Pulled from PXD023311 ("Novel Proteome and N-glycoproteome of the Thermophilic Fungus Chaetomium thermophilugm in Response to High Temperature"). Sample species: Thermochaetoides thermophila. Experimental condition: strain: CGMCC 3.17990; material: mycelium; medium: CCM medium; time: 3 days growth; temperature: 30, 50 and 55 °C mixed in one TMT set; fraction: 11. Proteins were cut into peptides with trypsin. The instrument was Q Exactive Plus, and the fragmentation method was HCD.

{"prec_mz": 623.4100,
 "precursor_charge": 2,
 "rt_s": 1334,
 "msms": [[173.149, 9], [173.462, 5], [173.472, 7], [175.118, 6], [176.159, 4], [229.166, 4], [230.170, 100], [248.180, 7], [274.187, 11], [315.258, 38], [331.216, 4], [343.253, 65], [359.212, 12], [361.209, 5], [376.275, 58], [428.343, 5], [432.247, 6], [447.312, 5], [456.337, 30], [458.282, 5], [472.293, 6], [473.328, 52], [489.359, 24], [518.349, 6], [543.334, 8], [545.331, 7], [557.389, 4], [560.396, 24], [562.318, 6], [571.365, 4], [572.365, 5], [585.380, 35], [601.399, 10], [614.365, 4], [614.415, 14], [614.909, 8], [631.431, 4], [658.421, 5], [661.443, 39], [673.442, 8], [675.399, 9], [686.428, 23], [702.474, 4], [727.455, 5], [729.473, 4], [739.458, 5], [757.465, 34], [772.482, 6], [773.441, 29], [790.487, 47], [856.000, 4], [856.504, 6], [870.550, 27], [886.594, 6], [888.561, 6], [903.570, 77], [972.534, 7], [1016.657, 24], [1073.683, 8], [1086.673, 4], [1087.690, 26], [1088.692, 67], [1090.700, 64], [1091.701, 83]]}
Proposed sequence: [TMT6plex]-IIETAIK[TMT6plex] (toss-up); else [TMT6plex]-LLETAIK[TMT6plex] (toss-up)
Neutral mass: 1244.805 Da
Fragment annotation under the best match: tag ion (230.17), a1 (315.26), b1 (343.25), y1 (376.28), a2 (428.34), b2 (456.34), y2 (489.36), a3 (557.39), y3 (560.40), b3 (585.38), y4 (661.44), b4 (686.43), a5 (729.47), b5-18 (739.46), b5 (757.47), y5-18 (772.48), y5 (790.49), b6 (870.55), y6 (903.57)